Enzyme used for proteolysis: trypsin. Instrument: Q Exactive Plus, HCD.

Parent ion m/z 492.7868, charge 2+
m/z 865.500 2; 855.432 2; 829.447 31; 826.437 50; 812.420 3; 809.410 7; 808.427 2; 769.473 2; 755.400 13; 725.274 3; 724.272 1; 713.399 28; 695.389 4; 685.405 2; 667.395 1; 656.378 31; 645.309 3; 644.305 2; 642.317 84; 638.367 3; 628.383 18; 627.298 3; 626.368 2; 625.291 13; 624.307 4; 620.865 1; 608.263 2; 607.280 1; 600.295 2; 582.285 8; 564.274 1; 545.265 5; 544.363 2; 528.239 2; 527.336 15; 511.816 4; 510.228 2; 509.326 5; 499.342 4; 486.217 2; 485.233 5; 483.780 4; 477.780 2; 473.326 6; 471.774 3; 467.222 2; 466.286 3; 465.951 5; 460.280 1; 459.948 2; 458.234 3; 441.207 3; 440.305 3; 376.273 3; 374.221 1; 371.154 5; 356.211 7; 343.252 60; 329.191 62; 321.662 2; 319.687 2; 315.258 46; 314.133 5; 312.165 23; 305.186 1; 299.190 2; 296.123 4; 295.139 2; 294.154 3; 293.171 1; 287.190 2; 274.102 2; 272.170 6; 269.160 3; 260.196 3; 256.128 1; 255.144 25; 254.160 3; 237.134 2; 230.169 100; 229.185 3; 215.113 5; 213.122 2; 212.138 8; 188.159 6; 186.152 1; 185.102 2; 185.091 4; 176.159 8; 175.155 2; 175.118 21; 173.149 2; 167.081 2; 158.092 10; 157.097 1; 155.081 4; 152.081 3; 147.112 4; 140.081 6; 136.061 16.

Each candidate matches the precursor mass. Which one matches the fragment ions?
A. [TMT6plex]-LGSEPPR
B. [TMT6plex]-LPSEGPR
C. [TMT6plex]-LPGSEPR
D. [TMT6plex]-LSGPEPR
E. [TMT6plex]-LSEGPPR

Option B, [TMT6plex]-LPSEGPR. Matches among the b and y ions: 6 for A, 12 for B, 8 for C, 6 for D and 6 for E.

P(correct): 0.99
Marked peaks: y1 = 175.118, y2 = 272.170, y3 = 329.191, y4 = 458.234, y5 = 545.265, y6 = 642.317, y6++ = 321.662, b1 = 343.252, b2 = 440.305, b3 = 527.336, b4 = 656.378, b5 = 713.399, y1-NH3 = 158.092, y2-H2O = 254.160, y2-NH3 = 255.144, y3-NH3 = 312.165, y4-NH3 = 441.207, y5-NH3 = 528.239, y6-H2O = 624.307, y6-NH3 = 625.291, b3-H2O = 509.326, b4-H2O = 638.367, b5-H2O = 695.389, a1 = 315.258, a3 = 499.342, a4 = 628.383, a5 = 685.405, prec-H2O++ = 483.780, internal GP = 155.081, internal PS-CO = 157.097, internal PS-H2O = 167.081, internal PS = 185.091, internal SEG = 274.102, internal PSE-H2O = 296.123, internal PSE = 314.133, internal PSEG = 371.154, intact tag = 230.169